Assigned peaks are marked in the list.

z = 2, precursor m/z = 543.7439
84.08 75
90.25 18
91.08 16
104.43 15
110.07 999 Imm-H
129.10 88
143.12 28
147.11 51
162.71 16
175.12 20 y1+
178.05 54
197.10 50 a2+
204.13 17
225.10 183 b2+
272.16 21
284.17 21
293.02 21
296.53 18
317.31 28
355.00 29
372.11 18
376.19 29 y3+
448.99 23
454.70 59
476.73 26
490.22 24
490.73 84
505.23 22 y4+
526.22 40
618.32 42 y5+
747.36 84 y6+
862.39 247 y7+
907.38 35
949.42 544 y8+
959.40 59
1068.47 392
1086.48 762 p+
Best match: HSDEIESNR 99%
Modifications: none
Monoisotopic mass: 1085.4738 Da
Bond coverage: 7 of 8
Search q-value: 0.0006
Observed mass: 1085.473 Da
Order taken from the database: S7-N8

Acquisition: The sample analysed here came from Flavobacterium johnsoniae. Experimental condition: strain: CJ1827 (streptomycin-resistant derivative of ATCC 17061); material: cell lysate; medium: Casitone Yeast Extract (CYE); extract: anti-GFP co-immunoprecipitation after DSSO cross-linking. Digested with trypsin. Recorded on Q Exactive Plus. Where isotope peaks gave a fragment's charge, it was converted to its singly charged m/z.